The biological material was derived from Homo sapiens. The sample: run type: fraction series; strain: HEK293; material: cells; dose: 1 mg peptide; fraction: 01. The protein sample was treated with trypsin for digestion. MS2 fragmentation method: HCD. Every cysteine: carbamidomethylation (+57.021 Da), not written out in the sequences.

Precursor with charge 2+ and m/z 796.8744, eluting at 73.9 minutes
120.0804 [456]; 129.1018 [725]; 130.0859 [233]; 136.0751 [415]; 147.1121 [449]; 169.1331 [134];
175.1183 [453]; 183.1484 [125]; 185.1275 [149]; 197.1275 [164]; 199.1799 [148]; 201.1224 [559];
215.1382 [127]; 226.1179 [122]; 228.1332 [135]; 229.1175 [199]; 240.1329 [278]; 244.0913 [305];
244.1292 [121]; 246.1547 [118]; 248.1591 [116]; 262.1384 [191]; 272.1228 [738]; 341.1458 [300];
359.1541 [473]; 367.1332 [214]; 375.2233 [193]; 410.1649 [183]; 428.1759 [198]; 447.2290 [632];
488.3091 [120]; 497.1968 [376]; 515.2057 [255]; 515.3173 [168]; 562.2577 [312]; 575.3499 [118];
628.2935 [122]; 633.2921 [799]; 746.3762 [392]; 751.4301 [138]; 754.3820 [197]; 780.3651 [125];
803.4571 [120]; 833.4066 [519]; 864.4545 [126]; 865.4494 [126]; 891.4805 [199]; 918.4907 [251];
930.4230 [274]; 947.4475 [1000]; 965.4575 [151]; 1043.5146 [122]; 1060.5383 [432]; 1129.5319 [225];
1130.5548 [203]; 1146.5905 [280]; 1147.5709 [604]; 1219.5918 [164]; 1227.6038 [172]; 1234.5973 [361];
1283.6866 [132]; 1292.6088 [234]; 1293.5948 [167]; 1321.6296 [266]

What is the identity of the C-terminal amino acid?
R (arginine).

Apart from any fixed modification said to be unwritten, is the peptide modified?
Yes, the peptide is modified: carbamylation on the N-terminus.

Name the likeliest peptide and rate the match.
[Carbamyl]-DISSSLNSLADSNAR (99%)

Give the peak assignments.
* 175.1183 = y1 +R
* 246.1547 = y2 +A
* 447.2290 = y4 +SN
* 562.2577 = y5 +D
* 633.2921 = y6 +A
* 746.3762 = y7 +L
* 833.4066 = y8 +S
* 947.4475 = y9 +N
* 1060.5383 = y10 +L
* 1147.5709 = y11 +S
* 1234.5973 = y12 +S
* 1321.6296 = y13 +S
* 272.1228 = b2 +[Carbamyl]-DI
* 359.1541 = b3 +S
* 930.4230 = y9-NH3
* 1043.5146 = y10-NH3
* 341.1458 = b3-H2O
* 428.1759 = b4-H2O
* 515.2057 = b5-H2O
* 628.2935 = b6-H2O
* 244.1292 = a2
* 185.1275 = LA internal
* 201.1224 = IS internal
* 228.1332 = LN internal

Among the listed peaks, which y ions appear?
y1, y2, y4, y5, y6, y7, y8, y9, y10, y11, y12 and y13.

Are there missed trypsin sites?
None were missed.

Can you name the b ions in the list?
b2 and b3.

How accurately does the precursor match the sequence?
The m/z calculates to 796.8792, so the error is -6.0 ppm.